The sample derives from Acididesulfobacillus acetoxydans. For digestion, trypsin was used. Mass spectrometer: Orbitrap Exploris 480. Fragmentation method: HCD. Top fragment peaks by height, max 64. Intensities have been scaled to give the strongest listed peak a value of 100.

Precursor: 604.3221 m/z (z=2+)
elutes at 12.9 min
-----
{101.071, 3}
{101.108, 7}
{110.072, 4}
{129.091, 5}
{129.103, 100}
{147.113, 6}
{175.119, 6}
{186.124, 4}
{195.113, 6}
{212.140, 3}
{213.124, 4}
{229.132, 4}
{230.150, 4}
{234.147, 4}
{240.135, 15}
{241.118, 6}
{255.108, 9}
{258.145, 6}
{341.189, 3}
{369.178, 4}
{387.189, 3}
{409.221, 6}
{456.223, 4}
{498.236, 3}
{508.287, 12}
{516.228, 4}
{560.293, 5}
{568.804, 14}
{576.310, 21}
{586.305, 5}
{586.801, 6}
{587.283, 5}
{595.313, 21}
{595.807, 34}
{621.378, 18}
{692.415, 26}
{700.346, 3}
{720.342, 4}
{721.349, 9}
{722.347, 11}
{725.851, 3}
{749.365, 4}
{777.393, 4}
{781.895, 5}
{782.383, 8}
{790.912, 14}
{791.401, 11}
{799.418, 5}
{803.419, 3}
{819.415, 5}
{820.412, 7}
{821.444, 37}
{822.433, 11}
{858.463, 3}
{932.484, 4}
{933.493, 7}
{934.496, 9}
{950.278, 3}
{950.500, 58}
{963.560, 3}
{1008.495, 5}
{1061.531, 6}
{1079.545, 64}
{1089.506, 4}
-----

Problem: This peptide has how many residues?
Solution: Number of residues: 10.

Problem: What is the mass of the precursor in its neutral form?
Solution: First m/z − 1.00728, then × 2: 1206.630 Da.

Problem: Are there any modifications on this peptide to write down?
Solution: Nope.

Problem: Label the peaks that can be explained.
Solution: {"y9": 1079.545, "y8": 950.500, "y7": 821.444, "precursor-NH3++": 595.807, "y6": 692.415, "precursor-H2O++": 595.313, "y5": 621.378, "b2-H2O": 240.135, "y4": 508.287, "b7-NH3": 782.383, "a1": 101.108, "y3": 409.221, "b2": 258.145, "b2-NH3": 241.118, "y9-H2O": 1061.531, "b7": 799.418, "y8-H2O": 932.484, "b3-H2O": 369.178, "b4": 516.228, "a2": 230.150, "y2-NH3": 229.132, "b3": 387.189, "b6": 700.346}

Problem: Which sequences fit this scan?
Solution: KEEEALVYRA
Confidence: 99%
Runners-up: -